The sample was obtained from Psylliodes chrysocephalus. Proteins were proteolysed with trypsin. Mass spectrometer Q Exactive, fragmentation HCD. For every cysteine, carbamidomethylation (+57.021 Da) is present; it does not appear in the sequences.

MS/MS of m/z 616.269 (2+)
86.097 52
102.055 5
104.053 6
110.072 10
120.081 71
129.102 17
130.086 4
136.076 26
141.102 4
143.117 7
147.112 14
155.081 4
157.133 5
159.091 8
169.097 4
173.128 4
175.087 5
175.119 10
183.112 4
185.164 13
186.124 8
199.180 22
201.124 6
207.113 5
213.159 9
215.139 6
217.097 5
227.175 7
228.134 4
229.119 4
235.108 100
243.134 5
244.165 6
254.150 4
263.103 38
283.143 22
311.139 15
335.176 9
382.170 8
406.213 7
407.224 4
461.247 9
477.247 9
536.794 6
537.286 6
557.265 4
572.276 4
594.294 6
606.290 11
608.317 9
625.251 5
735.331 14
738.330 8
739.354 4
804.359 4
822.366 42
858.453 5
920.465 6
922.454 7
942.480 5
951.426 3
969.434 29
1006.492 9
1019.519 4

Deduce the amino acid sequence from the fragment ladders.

Precursor record: m/z 616.269 | charge 2+ | neutral mass 1230.523 Da.

The y ladder begins at 19.018 (water plus a proton) and is read from the C-terminus:
y1 147.112: +128.094 = K
y3 335.176: +188.064 = a gap consistent with G + M, or S + T
y4 406.213: +71.037 = A
y5 477.247: +71.034 = A
y6 606.290: +129.043 = E
y7 735.331: +129.041 = E
y8 822.366: +87.035 = S
y9 969.434: +147.068 = F
Taking the last y ion from MH+ leaves 262.10 = a gap consistent with D + F, or M + M

These steps get as far as [262.10 Da]FSEEAA[188.064 Da]K, leaving the gaps open.

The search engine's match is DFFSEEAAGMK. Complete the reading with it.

262.10 = DF (calculated 262.095)
188.064 = GM (calculated 188.062)
Whole peptide: calculated 1230.523 Da, measured 1230.523.

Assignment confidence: almost certain
Explained peaks: y1 at 147.112 | y3 at 335.176 | y4 at 406.213 | y5 at 477.247 | y6 at 606.290 | y7 at 735.331 | y8 at 822.366 | y9 at 969.434 | b2 at 263.103 | y1-H2O at 129.102 | y1-NH3 at 130.086 | y8-H2O at 804.359 | y9-H2O at 951.426 | a2 at 235.108 | a3 at 382.170 | E immonium at 102.055 | M immonium at 104.053 | F immonium at 120.081